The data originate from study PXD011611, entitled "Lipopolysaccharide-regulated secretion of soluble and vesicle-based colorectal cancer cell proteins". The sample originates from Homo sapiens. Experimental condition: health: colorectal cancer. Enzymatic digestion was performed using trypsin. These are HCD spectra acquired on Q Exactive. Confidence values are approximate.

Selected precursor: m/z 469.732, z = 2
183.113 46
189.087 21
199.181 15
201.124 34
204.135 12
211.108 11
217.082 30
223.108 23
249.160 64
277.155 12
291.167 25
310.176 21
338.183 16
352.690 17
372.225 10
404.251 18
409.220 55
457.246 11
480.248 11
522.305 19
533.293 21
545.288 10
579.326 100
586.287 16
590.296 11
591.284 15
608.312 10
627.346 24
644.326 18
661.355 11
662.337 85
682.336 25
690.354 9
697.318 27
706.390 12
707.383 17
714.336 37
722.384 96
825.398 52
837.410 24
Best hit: TDE[+14.0157]GIAYR
How sure: fairly confident, 90%
Other possibilities: nothing close
Modified residues: methylation on E3 | Molecular formula: C40H63N11O15 | Calculated mass: 937.4505 Da | Matched intensity: 35% | Source protein: Peroxiredoxin-2 (PRDX2, P32119) | Position in protein: 120-127
Fragment annotation:
183.113 46 unassigned
189.087 21 a2
199.181 15 unassigned
201.124 34 unassigned
204.135 12 unassigned
211.108 11 unassigned
217.082 30 b2
223.108 23 unassigned
249.160 64 unassigned
277.155 12 unassigned
291.167 25 unassigned
310.176 21 unassigned
338.183 16 y2
352.690 17 y6-H2O²⁺
372.225 10 unassigned
404.251 18 unassigned
409.220 55 y3
457.246 11 unassigned
480.248 11 unassigned
522.305 19 y4
533.293 21 unassigned
545.288 10 unassigned
579.326 100 y5
586.287 16 unassigned
590.296 11 unassigned
591.284 15 unassigned
608.312 10 unassigned
627.346 24 unassigned
644.326 18 unassigned
661.355 11 unassigned
662.337 85 unassigned
682.336 25 unassigned
690.354 9 unassigned
697.318 27 unassigned
706.390 12 unassigned
707.383 17 unassigned
714.336 37 unassigned
722.384 96 y6
825.398 52 unassigned
837.410 24 y7